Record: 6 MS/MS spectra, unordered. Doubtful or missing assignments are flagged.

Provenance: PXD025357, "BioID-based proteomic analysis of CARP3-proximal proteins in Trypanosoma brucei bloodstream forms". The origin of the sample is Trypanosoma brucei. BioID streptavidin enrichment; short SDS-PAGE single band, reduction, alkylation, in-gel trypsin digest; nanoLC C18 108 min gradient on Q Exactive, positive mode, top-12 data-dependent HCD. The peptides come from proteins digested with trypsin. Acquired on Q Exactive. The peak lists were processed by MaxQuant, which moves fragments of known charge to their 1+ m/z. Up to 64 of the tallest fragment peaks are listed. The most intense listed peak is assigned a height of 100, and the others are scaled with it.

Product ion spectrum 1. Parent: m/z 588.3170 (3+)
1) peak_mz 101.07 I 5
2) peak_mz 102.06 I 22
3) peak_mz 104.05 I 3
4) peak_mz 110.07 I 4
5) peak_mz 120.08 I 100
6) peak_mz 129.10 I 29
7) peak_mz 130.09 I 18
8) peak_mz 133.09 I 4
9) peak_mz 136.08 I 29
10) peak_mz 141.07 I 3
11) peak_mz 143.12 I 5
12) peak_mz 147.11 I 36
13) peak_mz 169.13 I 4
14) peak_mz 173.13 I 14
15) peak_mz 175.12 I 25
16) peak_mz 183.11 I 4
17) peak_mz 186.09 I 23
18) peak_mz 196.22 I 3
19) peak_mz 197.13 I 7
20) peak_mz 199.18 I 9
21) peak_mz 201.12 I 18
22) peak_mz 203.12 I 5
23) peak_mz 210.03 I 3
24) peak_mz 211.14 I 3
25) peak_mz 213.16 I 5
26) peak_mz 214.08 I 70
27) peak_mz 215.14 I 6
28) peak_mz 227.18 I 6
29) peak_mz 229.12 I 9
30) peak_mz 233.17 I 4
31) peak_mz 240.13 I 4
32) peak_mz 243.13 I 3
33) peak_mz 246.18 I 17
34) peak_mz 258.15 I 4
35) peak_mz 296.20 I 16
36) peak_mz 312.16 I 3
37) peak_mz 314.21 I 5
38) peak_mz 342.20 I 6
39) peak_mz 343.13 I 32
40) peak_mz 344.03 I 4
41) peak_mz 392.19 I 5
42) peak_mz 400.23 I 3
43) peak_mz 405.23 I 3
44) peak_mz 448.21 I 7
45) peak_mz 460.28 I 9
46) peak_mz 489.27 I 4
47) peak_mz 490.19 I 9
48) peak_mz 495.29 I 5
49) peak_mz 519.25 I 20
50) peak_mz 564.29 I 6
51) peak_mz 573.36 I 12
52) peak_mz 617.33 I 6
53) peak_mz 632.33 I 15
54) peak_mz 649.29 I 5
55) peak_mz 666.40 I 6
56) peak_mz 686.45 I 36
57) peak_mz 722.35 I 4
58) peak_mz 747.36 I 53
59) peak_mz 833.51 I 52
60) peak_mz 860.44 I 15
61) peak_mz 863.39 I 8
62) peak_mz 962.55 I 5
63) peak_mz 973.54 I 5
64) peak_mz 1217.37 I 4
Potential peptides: none found

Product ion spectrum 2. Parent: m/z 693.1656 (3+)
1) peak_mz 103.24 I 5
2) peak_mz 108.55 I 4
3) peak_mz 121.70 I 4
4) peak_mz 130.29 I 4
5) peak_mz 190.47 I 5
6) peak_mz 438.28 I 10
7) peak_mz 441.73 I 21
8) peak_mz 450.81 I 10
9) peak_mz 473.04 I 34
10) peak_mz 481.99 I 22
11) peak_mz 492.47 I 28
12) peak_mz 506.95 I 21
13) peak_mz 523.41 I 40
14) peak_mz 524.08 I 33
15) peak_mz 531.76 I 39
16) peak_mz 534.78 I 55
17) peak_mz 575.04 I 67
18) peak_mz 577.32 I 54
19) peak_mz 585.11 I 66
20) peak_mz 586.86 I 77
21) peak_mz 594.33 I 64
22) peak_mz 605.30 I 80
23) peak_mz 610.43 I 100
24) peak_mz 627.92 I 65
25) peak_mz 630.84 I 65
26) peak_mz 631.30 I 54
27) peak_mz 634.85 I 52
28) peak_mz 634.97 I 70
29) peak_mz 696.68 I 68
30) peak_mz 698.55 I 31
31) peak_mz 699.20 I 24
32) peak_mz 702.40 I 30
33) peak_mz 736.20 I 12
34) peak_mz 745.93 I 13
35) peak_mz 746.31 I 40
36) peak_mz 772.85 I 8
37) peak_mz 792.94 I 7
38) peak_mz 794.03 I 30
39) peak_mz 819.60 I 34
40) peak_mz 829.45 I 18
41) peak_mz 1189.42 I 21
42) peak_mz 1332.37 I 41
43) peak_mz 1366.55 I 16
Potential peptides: unknown

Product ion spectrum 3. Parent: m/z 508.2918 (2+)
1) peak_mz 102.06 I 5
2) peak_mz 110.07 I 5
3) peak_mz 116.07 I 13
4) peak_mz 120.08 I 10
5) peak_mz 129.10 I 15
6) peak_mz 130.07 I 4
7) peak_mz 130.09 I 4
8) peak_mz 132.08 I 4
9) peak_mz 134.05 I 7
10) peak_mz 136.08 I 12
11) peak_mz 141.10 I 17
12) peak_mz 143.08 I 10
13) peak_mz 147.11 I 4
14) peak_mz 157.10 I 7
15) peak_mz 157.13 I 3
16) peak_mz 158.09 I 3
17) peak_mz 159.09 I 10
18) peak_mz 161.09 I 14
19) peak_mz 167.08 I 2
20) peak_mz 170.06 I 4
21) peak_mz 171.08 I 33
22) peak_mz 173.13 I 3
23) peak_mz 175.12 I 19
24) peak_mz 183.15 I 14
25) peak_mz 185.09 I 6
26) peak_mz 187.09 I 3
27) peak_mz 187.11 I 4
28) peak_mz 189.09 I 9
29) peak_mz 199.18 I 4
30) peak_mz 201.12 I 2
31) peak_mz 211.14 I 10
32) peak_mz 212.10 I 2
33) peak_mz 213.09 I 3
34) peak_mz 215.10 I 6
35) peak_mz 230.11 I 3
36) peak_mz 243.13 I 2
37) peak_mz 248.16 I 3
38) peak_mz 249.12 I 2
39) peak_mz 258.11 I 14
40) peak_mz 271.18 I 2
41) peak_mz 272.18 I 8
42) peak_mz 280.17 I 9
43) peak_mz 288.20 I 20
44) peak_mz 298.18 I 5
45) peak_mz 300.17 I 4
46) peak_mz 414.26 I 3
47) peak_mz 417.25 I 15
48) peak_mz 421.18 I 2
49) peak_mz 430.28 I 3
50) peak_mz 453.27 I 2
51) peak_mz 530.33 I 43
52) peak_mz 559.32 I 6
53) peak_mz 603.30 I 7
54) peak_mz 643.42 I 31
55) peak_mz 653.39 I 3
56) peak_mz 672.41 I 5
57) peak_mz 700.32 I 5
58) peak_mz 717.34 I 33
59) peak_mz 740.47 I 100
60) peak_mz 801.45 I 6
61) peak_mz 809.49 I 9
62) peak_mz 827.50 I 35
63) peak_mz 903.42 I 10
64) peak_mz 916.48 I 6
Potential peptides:
- STSPLIEIR (prob. 99%)
Peak assignments:
m/z 740.47: y(6)
m/z 530.33: y(4)
m/z 827.50: y(7)
m/z 171.08: b(2)-H2O
m/z 643.42: y(5)
m/z 288.20: y(2)
m/z 175.12: y(1)
m/z 417.25: y(3)
m/z 258.11: b(3)-H2O
m/z 183.15: PL-CO internal
m/z 161.09: a(2)
m/z 211.14: PL internal
m/z 809.49: y(7)-H2O
m/z 280.17: SPL-H2O internal
m/z 189.09: b(2)
m/z 157.10: SP-CO internal
m/z 185.09: SP internal
m/z 298.18: SPL internal
m/z 102.06: immonium E
m/z 414.26: y(7)++
m/z 158.09: y(1)-NH3
m/z 453.27: PLIE internal
m/z 243.13: IE internal
m/z 271.18: y(2)-NH3
m/z 167.08: SP-H2O internal

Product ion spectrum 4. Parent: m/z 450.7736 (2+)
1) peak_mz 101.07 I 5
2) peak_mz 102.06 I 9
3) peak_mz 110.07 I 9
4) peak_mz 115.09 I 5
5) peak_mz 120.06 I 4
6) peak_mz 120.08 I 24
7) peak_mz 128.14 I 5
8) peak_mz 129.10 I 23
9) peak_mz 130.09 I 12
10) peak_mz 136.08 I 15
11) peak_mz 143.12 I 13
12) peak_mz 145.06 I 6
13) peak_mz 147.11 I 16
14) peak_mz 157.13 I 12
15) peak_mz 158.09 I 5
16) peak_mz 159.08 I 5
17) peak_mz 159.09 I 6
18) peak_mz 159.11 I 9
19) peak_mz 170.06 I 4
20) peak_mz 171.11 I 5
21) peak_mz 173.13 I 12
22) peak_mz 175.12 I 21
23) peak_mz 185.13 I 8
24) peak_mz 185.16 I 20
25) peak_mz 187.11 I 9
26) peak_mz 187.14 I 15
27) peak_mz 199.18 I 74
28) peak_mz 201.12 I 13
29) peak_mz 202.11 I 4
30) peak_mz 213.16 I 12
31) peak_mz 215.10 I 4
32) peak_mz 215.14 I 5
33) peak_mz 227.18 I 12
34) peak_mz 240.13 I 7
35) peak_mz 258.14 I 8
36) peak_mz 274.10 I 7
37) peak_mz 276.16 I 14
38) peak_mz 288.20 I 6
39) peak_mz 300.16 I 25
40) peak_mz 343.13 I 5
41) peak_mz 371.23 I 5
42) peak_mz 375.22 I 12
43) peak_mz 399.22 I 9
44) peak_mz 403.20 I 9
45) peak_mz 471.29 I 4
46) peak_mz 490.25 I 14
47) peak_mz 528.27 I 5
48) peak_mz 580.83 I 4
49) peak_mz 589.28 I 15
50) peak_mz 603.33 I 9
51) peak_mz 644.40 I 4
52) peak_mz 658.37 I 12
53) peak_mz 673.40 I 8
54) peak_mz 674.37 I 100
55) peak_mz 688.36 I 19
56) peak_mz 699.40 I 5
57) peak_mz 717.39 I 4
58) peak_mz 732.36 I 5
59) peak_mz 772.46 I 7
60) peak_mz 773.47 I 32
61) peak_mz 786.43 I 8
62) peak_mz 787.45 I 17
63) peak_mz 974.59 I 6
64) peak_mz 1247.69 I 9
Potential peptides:
- LLAIDVEK (prob. 99%)
Peak assignments:
m/z 674.37: y(6)
m/z 199.18: a(2)
m/z 300.16: AID internal
m/z 129.10: y(1)-H2O
m/z 787.45: y(7)
m/z 147.11: y(1)
m/z 490.25: y(4)
m/z 276.16: y(2)
m/z 227.18: b(2)
m/z 375.22: y(3)
m/z 130.09: y(1)-NH3
m/z 603.33: y(5)
m/z 102.06: immonium E
m/z 399.22: AIDV internal
m/z 258.14: y(2)-H2O

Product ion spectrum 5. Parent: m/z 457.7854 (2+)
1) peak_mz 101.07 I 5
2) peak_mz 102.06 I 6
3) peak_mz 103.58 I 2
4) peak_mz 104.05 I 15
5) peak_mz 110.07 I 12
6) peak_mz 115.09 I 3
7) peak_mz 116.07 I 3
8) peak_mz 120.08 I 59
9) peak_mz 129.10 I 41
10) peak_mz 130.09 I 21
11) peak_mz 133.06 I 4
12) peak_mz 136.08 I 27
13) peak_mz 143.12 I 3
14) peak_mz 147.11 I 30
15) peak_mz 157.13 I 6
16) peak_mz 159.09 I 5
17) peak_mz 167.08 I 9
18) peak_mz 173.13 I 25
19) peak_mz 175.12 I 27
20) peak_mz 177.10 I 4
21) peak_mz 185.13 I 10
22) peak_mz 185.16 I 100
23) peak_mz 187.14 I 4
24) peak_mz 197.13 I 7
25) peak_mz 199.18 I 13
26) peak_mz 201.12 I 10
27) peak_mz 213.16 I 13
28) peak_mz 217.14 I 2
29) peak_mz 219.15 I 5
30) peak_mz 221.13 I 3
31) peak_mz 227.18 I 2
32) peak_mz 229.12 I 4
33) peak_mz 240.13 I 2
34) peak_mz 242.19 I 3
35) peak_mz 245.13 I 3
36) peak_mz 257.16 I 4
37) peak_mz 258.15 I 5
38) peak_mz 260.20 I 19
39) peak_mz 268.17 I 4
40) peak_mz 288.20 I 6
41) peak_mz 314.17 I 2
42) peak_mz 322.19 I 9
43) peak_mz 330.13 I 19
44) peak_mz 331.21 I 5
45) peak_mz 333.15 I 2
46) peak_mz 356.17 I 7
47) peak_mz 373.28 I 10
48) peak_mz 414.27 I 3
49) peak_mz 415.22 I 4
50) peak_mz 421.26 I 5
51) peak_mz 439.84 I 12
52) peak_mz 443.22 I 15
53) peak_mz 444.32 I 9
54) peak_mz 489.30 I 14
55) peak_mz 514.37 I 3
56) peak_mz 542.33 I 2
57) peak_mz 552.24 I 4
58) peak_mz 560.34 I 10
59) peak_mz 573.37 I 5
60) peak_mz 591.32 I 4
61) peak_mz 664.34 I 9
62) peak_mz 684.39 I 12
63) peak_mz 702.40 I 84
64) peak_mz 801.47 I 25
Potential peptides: no confident match

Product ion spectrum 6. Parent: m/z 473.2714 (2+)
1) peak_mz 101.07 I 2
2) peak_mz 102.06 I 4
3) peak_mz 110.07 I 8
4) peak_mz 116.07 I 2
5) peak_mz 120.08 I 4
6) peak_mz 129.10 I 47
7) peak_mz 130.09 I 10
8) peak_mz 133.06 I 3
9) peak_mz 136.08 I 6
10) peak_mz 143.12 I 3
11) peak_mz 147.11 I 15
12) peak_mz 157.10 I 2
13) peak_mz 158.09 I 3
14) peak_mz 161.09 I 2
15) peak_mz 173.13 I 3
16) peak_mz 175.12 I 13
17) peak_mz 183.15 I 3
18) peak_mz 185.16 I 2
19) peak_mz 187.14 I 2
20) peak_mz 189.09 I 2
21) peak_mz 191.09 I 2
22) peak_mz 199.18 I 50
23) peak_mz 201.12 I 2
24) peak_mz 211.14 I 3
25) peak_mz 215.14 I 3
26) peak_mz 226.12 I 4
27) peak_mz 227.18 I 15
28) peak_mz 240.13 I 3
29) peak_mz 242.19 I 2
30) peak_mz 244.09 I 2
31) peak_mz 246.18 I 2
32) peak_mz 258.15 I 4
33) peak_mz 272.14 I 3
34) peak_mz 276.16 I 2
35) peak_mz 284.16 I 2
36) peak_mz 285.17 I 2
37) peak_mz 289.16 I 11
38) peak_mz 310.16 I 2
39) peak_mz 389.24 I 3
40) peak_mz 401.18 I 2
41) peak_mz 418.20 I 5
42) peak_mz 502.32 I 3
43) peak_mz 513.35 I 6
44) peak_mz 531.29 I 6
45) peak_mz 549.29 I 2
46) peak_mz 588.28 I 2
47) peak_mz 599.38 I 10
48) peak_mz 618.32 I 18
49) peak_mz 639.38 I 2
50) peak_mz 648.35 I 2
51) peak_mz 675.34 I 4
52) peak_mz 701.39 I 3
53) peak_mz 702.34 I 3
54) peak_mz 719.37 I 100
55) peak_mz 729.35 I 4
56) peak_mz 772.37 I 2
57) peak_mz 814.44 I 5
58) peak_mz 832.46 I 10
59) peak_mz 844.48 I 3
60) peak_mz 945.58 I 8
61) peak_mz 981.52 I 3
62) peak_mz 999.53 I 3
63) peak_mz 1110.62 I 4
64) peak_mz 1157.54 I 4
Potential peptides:
- IITSIENR (prob. 99%)
Peak assignments:
m/z 719.37: y(6)
m/z 199.18: a(2)
m/z 618.32: y(5)
m/z 227.18: b(2)
m/z 175.12: y(1)
m/z 289.16: y(2)
m/z 832.46: y(7)
m/z 531.29: y(4)
m/z 814.44: y(7)-H2O
m/z 418.20: y(3)
m/z 102.06: immonium E
m/z 215.14: IT internal
m/z 173.13: SI-CO internal
m/z 702.34: y(6)-NH3
m/z 272.14: y(2)-NH3
m/z 158.09: y(1)-NH3
m/z 201.12: SI internal
m/z 187.14: IT-CO internal
m/z 189.09: TS internal
m/z 161.09: TS-CO internal
m/z 401.18: y(3)-NH3
m/z 244.09: EN internal